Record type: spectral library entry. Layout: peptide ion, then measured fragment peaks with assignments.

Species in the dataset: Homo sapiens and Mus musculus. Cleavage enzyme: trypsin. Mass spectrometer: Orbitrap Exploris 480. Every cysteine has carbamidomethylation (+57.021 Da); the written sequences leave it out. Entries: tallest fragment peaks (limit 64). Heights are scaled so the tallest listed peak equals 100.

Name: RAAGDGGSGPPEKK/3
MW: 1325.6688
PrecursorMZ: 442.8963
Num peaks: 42
127.086 31 internal-GP-28
129.102 96 y(1)-18
130.086 15 y(1)-17
147.113 37 y(1)
149.045 23
155.081 19 internal-GP
167.055 31
175.119 15
184.071 11
195.112 10 internal-PP
221.084 63
239.094 100
239.110 11
240.134 12
257.197 16 y(2)-18
264.629 16 b(6)(2+)
272.943 17
275.207 42 y(2)
299.061 26
299.681 30 y(5)(2+)
327.651 17 b(8)-18(2+)
328.193 18 y(6)(2+)
344.963 16
355.068 11
355.197 15 internal-PEK
362.974 23
381.177 13 internal-GPPE
452.250 16 internal-PPEK
459.290 11
471.231 58 b(5)
501.304 54 y(4)
528.253 36 b(6)
585.272 54 b(7)
598.356 36 y(5)
644.307 11 a(8)
645.328 11
655.378 28 y(6)
672.301 13 b(8)
701.335 11 a(9)
729.327 35 b(9)
1193.486 10
1248.433 11
Assignment confidence: 99%

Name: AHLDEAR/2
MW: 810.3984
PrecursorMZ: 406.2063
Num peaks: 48
129.102 47
136.076 100
136.086 16
147.113 12
158.092 19 y(1)-17
166.061 30
175.119 63 y(1)
181.108 41 a(2)
192.077 45
194.104 14
202.082 10
207.113 33
209.092 4
209.103 91 b(2)
223.155 13 internal-HL-28
229.130 13 y(2)-17
245.077 7 internal-DE
246.156 42 y(2)
251.151 13 internal-HL
322.188 6 b(3)
356.181 19
363.181 13
368.157 5
370.688 46 y(6)(2+)
374.181 6
375.199 35 y(3)
388.232 8
388.688 10
423.198 5
473.199 5 y(4)-17
476.951 3
483.723 4
487.212 3
490.225 35 y(4)
492.734 4
517.273 5
537.250 5
574.295 47
586.282 4 y(5)-17
603.311 97 y(5)
603.370 7
613.297 7
620.315 10
657.336 5
689.301 3
711.354 14
713.846 4
782.394 7
Assignment confidence: 99%

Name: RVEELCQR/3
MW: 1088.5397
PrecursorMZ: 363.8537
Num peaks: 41
120.081 3 b(2)-17(2+)
128.107 3
129.102 14
130.086 7
133.043 7 imm(C(cam))
136.075 21
147.113 16
173.128 100
175.119 12 y(1)
201.123 9
223.107 2
228.182 4 a(2)
233.091 6
240.134 4
251.102 3
256.177 6 b(2)
258.144 11
276.155 9
286.151 5 y(2)-17
303.177 10 y(2)
308.089 4
357.225 4 a(3)
362.135 5
367.208 3 b(3)-18
385.219 13 b(3)
416.298 1
429.155 1
446.181 3 y(3)-17
463.208 23 y(3)
469.239 1
486.267 11 a(4)
496.251 1 b(4)-18
497.242 1
508.240 5
514.262 20 b(4)
526.250 37
576.292 4 y(4)
581.341 2
599.351 2 a(5)
627.347 2 b(5)
639.336 3
Assignment confidence: 99%

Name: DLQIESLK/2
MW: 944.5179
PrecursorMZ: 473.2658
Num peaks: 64
129.065 20
129.102 21 y(1)-18
136.075 17
147.112 27 y(1)
157.060 18
173.128 48
175.071 33
175.119 19
183.112 23
197.128 20
201.123 87 a(2)
203.066 28
211.143 8
226.154 15
229.118 16 b(2)
244.165 100
270.144 15
282.181 9
298.139 11
300.191 13
313.187 4
331.197 55
341.218 4
347.228 5 y(3)
367.161 4
369.213 7
385.170 6
387.223 7
401.214 20
426.270 11
431.250 16
444.281 21
461.286 2
476.270 3 y(4)
481.775 3
500.308 1
515.330 3
516.331 5
525.340 2
538.272 19
543.349 26
589.353 5 y(5)
612.370 8
616.378 2
628.366 2
630.381 92
640.366 3
644.388 6
645.395 6
651.357 18
700.386 7 y(6)-17
717.415 5 y(6)
725.456 3
734.329 3
743.464 26
746.402 4
764.439 8
830.496 5 y(7)
857.434 2
861.493 18
863.369 3
864.370 5
875.444 6
962.541 3
Assignment confidence: 99%